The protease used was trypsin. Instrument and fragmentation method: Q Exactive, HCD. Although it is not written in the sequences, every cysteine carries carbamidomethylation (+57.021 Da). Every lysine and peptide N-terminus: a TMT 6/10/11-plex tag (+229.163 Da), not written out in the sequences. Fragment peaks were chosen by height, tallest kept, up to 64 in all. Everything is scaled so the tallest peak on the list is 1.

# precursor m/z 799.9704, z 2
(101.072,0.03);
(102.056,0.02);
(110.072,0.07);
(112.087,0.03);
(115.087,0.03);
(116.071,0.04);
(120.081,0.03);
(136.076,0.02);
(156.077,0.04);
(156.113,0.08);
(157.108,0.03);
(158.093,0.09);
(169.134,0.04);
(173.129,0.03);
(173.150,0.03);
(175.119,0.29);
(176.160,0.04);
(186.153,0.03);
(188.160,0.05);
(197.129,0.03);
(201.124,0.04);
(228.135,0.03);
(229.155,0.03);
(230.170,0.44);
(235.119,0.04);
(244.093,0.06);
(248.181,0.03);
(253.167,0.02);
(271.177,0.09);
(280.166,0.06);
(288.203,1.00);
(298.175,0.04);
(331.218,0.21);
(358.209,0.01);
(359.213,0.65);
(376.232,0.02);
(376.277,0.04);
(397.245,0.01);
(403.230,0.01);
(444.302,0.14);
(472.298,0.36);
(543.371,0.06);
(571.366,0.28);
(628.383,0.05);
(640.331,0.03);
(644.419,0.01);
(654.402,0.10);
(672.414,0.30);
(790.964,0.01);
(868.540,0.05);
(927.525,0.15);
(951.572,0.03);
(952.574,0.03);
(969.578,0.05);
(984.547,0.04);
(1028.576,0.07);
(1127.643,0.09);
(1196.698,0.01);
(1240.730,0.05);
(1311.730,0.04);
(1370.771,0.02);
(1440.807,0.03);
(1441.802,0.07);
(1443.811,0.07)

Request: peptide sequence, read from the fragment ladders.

The precursor appears at m/z 799.9704 with charge 2+; its neutral mass is 1597.926 Da.

y ladder as read from the C-terminus, with water plus a proton (19.018) as the base:
y1 175.119: +156.101 = R
y2 288.203: +113.084 = L/I
y3 403.230: +115.027 = D
y? 927.525: +524.295 = unidentified residues
y? 1028.576: +101.051 = T
y? 1127.643: +99.067 = V
y? 1240.730: +113.087 = L/I
From the final y ion to the whole peptide (MH+): 358.20 = E with the terminal +229.16

b-ion ladder, read starting at the N-terminus, from a single proton (1.007):
b1 359.213: +358.206 = E with the terminal +229.16
b2 472.298: +113.085 = L/I
b3 571.366: +99.068 = V
b4 672.414: +101.048 = T
b6 868.540: +196.126 = possibly P + V (order not shown)
b7 969.578: +101.038 = T
b9 1196.698: +227.120 = possibly A + R, or L/I + N, or Q + V (order not shown)
b10 1311.730: +115.032 = D
Between the last b ion and the whole peptide (MH+ - H2O): 269.19 = possibly L/I + R (order not shown)

Result: ELVT[196.126 Da]T[227.120 Da]DLR, incomplete where a mass is shown. Read L as L or I.

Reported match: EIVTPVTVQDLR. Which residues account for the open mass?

PV accounts for the 196.126 gap (calc. 196.121).
VQ accounts for the 227.120 gap (calc. 227.127).
Calculated mass 1597.924 Da; observed 1597.926 Da.

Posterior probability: 99%
What each peak is: imm. Q (101.072) | imm. E (102.056) | imm. R-NH3 (112.087) | y1-H2O (157.108) | y1-NH3 (158.093) | int PV-CO (169.134) | int VT-CO (173.129) | y1 (175.119) | int PV (197.129) | int VT (201.124) | int VQ (228.135) | intact tag (230.170) | int QD (244.093) | y2-NH3 (271.177) | int VTP-H2O (280.166) | y2 (288.203) | int VTP (298.175) | a1 (331.218) | b1 (359.213) | int VTPV (397.245) | y3 (403.230) | a2 (444.302) | b2 (472.298) | a3 (543.371) | b3 (571.366) | int PVTVQD (640.331) | a4 (644.419) | b4-H2O (654.402) | b4 (672.414) | parent-H2O++ (790.964) | b6 (868.540) | y8 (927.525) | b7-H2O (951.572) | b7-H2O isotope (952.574) | b7 (969.578) | y9 (1028.576) | y10 (1127.643) | b9 (1196.698) | y11 (1240.730) | b10 (1311.730)